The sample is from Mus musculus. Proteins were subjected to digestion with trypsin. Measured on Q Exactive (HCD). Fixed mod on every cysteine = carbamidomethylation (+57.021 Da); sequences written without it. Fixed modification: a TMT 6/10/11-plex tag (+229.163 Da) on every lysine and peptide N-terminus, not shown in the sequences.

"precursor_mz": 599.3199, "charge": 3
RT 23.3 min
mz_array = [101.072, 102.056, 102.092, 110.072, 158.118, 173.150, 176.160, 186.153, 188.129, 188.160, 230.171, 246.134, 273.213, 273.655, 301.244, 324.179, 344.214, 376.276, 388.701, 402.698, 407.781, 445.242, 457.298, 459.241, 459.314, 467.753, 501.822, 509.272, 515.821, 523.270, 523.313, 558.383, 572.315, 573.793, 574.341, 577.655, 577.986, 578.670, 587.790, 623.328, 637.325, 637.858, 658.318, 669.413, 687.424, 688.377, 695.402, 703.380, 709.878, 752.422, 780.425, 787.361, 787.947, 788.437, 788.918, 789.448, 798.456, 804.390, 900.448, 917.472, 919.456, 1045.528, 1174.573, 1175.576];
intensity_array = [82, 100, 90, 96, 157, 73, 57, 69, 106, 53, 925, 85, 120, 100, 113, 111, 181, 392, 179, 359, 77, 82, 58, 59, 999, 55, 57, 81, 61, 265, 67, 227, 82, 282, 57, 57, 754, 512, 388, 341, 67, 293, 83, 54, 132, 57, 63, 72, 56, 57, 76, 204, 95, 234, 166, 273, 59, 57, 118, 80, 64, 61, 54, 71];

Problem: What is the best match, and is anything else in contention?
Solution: CREEIQEVM[+15.9949]K (prob. 99%)

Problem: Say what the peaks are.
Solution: Q immonium = 101.072; E immonium = 102.056; intact tag = 230.171; b2^2 = 273.655; y1 = 376.276; b4^2 = 402.698; b5^2 = 459.241; y2-CH4SO = 459.314; b6^2 = 523.270; y2 = 523.313; y3-CH4SO = 558.383; p-CH4SO^3 = 577.986; b7^2 = 587.790; b8^2 = 637.325; b3-NH3 = 658.318; y4-CH4SO = 687.424; b4-NH3 = 787.361; b4 = 804.390; b5-NH3 = 900.448; b5 = 917.472; b6 = 1045.528; b7 = 1174.573; b7+i = 1175.576

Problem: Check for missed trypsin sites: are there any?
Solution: Cleavage was missed after R2, for a total of 1.

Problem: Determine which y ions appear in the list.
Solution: y1 and y2.

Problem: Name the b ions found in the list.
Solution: b2, b4, b5, b6, b7 and b8.

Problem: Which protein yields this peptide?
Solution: Cytochrome P450, family 4, subfamily f, polypeptide 39 (Cyp4f39, Q8BGU0), residues 362 to 371.